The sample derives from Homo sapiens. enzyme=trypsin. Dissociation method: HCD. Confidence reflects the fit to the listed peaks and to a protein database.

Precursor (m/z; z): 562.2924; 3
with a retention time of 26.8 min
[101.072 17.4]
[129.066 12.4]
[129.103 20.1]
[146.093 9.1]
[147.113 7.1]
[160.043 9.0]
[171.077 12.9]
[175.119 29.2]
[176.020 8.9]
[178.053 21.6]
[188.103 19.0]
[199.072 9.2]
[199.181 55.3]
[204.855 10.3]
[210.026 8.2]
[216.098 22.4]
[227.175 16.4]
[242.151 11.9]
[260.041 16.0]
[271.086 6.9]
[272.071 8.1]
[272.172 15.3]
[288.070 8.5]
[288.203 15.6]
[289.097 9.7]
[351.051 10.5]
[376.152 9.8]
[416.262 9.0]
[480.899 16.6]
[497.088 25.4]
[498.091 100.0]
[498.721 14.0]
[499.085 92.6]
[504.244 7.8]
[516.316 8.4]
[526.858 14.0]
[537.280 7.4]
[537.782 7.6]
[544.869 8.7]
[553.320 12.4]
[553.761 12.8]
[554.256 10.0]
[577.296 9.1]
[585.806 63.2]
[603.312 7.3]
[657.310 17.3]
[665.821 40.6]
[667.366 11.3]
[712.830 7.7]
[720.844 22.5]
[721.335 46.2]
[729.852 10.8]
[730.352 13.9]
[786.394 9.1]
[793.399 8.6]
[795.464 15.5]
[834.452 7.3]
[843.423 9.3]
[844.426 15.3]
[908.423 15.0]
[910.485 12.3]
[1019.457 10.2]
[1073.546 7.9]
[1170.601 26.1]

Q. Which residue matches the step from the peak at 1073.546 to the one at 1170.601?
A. The distance between the peaks is 97.055, which fits the residue mass of proline (P), 97.053.

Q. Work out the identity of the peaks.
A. 175.119 [y1 +R] | 288.203 [y2 +I] | 416.262 [y3 +Q] | 553.320 [y4 +H] | 667.366 [y5 +N] | 795.464 [y6 +K] | 910.485 [y7 +D] | 1073.546 [y8 +Y] | 537.280 [y8++] | 1170.601 [y9 +P] | 585.806 [y9++] | 665.821 [y10++ +C(+57.02)] | 729.852 [y11++ +Q] | 786.394 [y12++ +L] | 227.175 [b2 +LL] | 577.296 [y9-NH3++] | 657.310 [y10-NH3++] | 720.844 [y11-H2O++] | 721.335 [y11-NH3++] | 199.181 [a2] | 376.152 [internal PYD] | 504.244 [internal PYDK] | 101.072 [imm Q] | 537.782 [y8++ 13C] | 730.352 [y11++ 13C]

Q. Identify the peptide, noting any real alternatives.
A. LLQC(+57.02)PYDKNHQIR
Confidence in the match: firm
Alternative assignments: none found

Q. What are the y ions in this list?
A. y1, y2, y3, y4, y5, y6, y7, y8, y9, y10, y11 and y12.

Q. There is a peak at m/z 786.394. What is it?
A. m/z 786.394 represents y12++, namely the last 12 residues (LQCPYDKNHQIR), charge 2+.

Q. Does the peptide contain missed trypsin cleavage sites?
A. Count: 1. Location: after K8.